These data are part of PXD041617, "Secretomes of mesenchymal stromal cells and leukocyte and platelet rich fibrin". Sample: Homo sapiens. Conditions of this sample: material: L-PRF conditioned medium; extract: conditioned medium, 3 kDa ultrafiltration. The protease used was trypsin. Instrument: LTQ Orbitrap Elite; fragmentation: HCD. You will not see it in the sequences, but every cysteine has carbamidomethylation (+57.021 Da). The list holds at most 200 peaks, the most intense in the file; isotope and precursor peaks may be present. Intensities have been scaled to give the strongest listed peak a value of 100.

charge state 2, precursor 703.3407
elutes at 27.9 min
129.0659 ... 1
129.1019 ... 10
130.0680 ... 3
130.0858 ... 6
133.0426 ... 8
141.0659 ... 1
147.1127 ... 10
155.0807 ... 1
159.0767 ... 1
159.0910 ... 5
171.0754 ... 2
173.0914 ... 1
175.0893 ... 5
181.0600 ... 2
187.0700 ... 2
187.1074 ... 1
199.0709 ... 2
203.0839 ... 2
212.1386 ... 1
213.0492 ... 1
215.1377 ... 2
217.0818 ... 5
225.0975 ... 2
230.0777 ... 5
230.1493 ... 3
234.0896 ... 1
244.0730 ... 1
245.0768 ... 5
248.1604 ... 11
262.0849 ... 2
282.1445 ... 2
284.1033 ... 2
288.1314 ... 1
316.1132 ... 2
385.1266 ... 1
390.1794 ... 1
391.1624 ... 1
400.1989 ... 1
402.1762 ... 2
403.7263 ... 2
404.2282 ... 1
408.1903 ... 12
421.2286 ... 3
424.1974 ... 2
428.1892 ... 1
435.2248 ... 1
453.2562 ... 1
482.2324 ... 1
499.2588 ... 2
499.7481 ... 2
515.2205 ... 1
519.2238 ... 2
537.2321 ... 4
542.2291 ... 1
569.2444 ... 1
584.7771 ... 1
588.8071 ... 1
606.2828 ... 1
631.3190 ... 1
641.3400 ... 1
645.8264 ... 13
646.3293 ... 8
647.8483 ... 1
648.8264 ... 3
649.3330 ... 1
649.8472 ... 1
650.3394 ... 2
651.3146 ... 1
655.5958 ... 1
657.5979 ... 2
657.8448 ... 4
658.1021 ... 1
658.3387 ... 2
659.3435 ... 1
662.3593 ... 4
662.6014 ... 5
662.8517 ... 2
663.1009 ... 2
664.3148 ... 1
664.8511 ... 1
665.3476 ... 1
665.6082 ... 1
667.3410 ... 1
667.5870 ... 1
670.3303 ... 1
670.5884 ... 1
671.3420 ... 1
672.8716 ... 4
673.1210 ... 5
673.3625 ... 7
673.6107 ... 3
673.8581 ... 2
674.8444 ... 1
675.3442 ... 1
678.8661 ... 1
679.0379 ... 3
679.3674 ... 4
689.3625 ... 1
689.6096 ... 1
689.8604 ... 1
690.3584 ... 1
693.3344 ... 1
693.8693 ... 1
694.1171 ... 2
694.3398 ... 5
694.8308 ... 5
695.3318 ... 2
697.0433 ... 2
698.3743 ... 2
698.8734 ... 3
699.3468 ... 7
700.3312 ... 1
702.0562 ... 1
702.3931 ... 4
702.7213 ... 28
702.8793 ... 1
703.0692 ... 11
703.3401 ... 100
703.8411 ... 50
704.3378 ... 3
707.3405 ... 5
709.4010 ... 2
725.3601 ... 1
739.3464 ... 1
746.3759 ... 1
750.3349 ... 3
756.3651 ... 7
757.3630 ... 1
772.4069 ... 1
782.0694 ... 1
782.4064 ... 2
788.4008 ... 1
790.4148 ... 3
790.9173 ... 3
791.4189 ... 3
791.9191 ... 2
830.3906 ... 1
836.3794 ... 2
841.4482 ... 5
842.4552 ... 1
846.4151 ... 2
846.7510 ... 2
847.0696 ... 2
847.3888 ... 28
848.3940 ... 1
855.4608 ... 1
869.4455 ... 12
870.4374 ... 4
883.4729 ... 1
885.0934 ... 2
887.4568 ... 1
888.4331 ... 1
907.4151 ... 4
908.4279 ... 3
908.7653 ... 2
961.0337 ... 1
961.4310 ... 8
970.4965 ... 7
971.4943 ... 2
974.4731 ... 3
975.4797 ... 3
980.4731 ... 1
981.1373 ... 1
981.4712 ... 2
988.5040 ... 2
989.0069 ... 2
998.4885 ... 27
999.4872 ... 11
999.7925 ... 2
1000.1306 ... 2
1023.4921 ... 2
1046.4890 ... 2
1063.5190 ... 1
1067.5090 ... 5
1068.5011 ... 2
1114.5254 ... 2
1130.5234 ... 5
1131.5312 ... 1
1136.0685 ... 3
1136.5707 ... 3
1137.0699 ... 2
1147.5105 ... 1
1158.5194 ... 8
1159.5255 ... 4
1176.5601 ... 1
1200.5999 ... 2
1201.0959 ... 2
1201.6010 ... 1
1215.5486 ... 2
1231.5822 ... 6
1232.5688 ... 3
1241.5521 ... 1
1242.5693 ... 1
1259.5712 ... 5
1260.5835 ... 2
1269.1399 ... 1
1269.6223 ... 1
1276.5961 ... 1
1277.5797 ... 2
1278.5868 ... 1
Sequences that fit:
  DNLRAEGLECTK - 99%
Mods: only the fixed ones | Molecular formula: C56H96N18O22S | Monoisotopic mass: 1404.6667 Da | Mass error: +0.1 ppm | Share of listed intensity explained: 53% | Source protein: von Willebrand factor (VWF, P04275) | Observed mass: 1404.667 Da | Termini: one end was not made by the enzyme
Fragment annotation: 129.1019 -> y(1)-H2O | 130.0858 -> y(1)-NH3 | 133.0426 -> C(cam) immonium | 147.1127 -> y(1) | 213.0492 -> b(2)-NH3 | 230.0777 -> b(2) | 230.1493 -> y(2)-H2O | 248.1604 -> y(2) | 390.1794 -> y(3)-H2O | 391.1624 -> y(3)-NH3 | 408.1903 -> y(3) | 435.2248 -> b(8) 2+ | 482.2324 -> b(4)-NH3 | 499.2588 -> b(4) | 499.7481 -> b(9) 2+ | 519.2238 -> y(4)-H2O | 537.2321 -> y(4) | 588.8071 -> y(10) 2+ | 645.8264 -> y(11) 2+ | 646.3293 -> y(11) 2+ 13C | 671.3420 -> a(6) | 694.3398 -> parent-H2O 2+ | 694.8308 -> parent-NH3 2+ | 695.3318 -> parent-NH3 2+ 13C | 699.3468 -> b(6) | 703.3401 -> parent 2+ | 703.8411 -> parent 2+ 13C | 704.3378 -> parent 2+ 13C2 | 707.3405 -> y(6) | 756.3651 -> b(7) | 757.3630 -> b(7) 13C | 836.3794 -> y(7) | 841.4482 -> a(8) | 842.4552 -> a(8) 13C | 869.4455 -> b(8) | 907.4151 -> y(8) | 970.4965 -> a(9) | 971.4943 -> a(9) 13C | 980.4731 -> b(9)-H2O | 981.4712 -> b(9)-NH3 | 998.4885 -> b(9) | 999.4872 -> b(9) 13C | 1046.4890 -> y(9)-NH3 | 1063.5190 -> y(9) | 1130.5234 -> a(10) | 1131.5312 -> a(10) 13C | 1158.5194 -> b(10) | 1159.5255 -> b(10) 13C | 1241.5521 -> b(11)-H2O | 1259.5712 -> b(11) | 1260.5835 -> b(11) 13C